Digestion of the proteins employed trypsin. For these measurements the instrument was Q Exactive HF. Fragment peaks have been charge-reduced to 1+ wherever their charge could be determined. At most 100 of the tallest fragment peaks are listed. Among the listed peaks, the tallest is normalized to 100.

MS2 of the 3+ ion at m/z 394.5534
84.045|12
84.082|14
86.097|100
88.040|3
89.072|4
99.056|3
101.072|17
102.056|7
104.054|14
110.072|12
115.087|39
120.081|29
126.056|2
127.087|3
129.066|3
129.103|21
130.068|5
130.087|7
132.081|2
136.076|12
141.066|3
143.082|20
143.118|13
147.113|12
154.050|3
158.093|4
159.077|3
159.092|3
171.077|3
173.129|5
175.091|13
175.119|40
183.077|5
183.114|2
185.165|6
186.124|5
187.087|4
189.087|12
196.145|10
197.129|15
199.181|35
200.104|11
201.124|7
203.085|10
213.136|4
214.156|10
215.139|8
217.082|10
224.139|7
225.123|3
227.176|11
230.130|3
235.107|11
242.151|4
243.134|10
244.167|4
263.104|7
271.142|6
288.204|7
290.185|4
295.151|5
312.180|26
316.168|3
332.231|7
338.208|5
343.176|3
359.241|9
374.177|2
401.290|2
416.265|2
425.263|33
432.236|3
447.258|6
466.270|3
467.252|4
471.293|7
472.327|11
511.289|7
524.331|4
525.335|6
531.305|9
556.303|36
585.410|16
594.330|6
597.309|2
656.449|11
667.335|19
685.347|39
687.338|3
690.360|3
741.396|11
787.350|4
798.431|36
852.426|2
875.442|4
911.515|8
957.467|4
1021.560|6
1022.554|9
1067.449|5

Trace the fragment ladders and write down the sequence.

Precursor: m/z 394.5534; charge: 3+; neutral mass: 1180.638 Da.

From the C-terminus, the y series, with water plus one proton (19.018) as its origin:
y1 175.119: +156.101 = R
y2 312.180: +137.061 = H
y3 425.263: +113.083 = L/I
y4 556.303: +131.040 = M
y5 685.347: +129.044 = E
y6 798.431: +113.084 = L/I
y7 911.515: +113.084 = L/I
From the last y ion up to MH+: 270.13 = a gap that may be N + R (this step gives no order)

In the b series, reading runs from the N-terminus and begins at a proton (1.007):
b2 143.082: +142.075 = maybe A + A
b3 271.142: +128.060 = Q

Putting the steps together: [142.075 Da]QLLEMLHR. This is not a full sequence. Each L may be isoleucine.

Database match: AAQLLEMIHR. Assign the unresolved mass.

The gap of 142.075 is AA, calculated 142.074.
Its calculated mass is 1180.639 Da, and the precursor gives 1180.638.

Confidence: confident, 99%
Marked peaks: 84.045: immonium E-H2O | 86.097: immonium L/I | 101.072: immonium Q | 102.056: immonium E | 104.054: immonium M | 110.072: immonium H | 115.087: a2 | 143.082: b2 | 158.093: y1-NH3 | 175.119: y1 | 199.181: LL-CO internal | 200.104: AQ internal | 213.136: y3++ | 214.156: QL-CO internal | 215.139: LE-CO internal | 225.123: LE-H2O internal | 227.176: LL internal | 242.151: QL internal | 243.134: LE internal | 271.142: b3 | 295.151: y2-NH3 | 312.180: y2 | 343.176: y5++ | 374.177: LEM internal | 425.263: y3 | 447.258: y7-H2O++ | 511.289: y8-H2O++ | 556.303: y4 | 667.335: y5-H2O | 685.347: y5 | 798.431: y6 | 911.515: y7 | 1021.560: y8-H2O | 1022.554: y8-NH3